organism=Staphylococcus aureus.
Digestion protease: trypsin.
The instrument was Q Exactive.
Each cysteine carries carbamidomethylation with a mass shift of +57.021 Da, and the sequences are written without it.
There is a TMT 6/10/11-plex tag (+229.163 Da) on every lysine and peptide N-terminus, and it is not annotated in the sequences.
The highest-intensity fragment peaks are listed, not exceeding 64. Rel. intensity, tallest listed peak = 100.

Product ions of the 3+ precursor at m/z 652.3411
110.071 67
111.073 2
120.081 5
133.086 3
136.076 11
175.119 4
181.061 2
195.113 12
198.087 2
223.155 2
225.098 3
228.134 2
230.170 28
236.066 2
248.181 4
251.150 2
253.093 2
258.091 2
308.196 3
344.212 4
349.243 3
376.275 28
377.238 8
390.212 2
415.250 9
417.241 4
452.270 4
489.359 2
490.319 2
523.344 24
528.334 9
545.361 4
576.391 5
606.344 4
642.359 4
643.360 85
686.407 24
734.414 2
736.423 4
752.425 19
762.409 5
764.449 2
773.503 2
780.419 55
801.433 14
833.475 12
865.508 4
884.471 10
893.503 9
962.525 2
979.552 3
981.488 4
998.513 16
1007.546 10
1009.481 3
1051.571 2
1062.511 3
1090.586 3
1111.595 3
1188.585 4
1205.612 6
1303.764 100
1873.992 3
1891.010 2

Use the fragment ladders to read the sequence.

The precursor appears at m/z 652.3411 with charge 3+; its neutral mass is 1954.001 Da.

y ladder, starting at 19.018 for water plus a proton, read from the C-terminus:
y1 376.275: +357.257 = K(+229.16)
y2 523.344: +147.069 = F
y3 686.407: +163.063 = Y
y4 801.433: +115.026 = D
y6 1062.511: +261.078 = maybe C(+57.02) + T, or M(+15.99) + N; order not shown
From the last y ion to the intact peptide (MH+): 892.50 = unidentified residues

Stepping through the b ions from the N-terminus, beginning from a proton (1.007):
b1 344.212: +343.205 = N with the terminal +229.16
b2 415.250: +71.038 = A
b3 528.334: +113.084 = L/I
b4 643.360: +115.026 = D
b5 780.419: +137.059 = H
b6 893.503: +113.084 = L/I
b7 1007.546: +114.043 = N

b 1007.546 plus y 801.433 differs from the neutral mass plus two protons by 147.04 = M(+15.99)

The matching sequence is NALDHLNM(ox)DYFK, which has a calculated mass of 1954.002 Da. These steps cannot tell L from I.

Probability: 0.99
Peak labels: 376.275 -> y1, 523.344 -> y2, 686.407 -> y3, 801.433 -> y4, 1062.511 -> y6, 344.212 -> b1, 415.250 -> b2, 528.334 -> b3, 643.360 -> b4, 780.419 -> b5, 893.503 -> b6, 1007.546 -> b7, 884.471 -> y5-CH4SO, 998.513 -> y6-CH4SO, 1111.595 -> y7-CH4SO, 762.409 -> b5-H2O, 1090.586 -> b8-CH4SO, 1205.612 -> b9-CH4SO, 752.425 -> a5, 865.508 -> a6, 979.552 -> a7, 223.155 -> int. HL-CO, 225.098 -> int. DH-CO, 228.134 -> int. LN, 251.150 -> int. HL, 253.093 -> int. DH, 110.071 -> imm(H), 120.081 -> imm(F), 136.076 -> imm(Y), 230.170 -> whole tag, 111.073 -> imm(H) isotope